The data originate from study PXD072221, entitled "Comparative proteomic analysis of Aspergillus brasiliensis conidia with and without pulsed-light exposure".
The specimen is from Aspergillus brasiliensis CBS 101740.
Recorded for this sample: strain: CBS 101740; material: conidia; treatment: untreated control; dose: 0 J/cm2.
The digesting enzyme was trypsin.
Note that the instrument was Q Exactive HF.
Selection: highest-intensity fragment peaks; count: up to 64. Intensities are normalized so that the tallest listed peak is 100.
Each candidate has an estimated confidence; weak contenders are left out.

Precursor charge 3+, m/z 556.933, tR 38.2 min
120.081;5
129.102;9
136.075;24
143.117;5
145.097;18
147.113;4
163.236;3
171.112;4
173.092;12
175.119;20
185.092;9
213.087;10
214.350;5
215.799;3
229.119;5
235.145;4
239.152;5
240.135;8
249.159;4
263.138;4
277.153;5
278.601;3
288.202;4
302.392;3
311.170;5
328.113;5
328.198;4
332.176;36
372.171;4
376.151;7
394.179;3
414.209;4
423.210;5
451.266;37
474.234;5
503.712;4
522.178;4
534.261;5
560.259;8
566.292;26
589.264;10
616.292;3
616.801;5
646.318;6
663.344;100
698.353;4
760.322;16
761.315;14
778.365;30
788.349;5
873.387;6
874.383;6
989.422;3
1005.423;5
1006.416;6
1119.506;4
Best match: QKAYDDGIDPDYIR (99%)
Elemental formula: C73H109N19O26; Theoretical neutral mass: 1667.7791 Da; Bonds covered: 7 of 13; Protein match: Xylulose 5-phosphate/Fructose 6-phosphate phosphoketolase N-terminal domain-containing protein (ASPBRDRAFT_137379, A0A1L9U589); Residues: 788-801; Neutral mass: 1667.777 Da; Order not fixed by the main ion series: Q1-A3, Y4-I8
Ions assigned: 663.344 (y5) | 451.266 (y3) | 332.176 (y5^2+) | 778.365 (y6) | 566.292 (y4) | 136.075 (immonium Y) | 175.119 (y1) | 760.322 (b7-H2O) | 761.315 (b7-NH3) | 213.087 (internal DP) | 589.264 (b5-NH3) | 185.092 (internal DP-CO) | 240.135 (b2-NH3) | 376.151 (internal PDY) | 646.318 (y5-NH3) | 143.117 (internal GI-CO) | 277.153 (internal YI) | 474.234 (b4-NH3) | 311.170 (b3-NH3) | 239.152 (b2-H2O) | 229.119 (internal ID) | 328.113 (internal DPD) | 249.159 (internal YI-CO) | 288.202 (y2) | 171.112 (internal GI) | 328.198 (b3) | 989.422 (b9-NH3)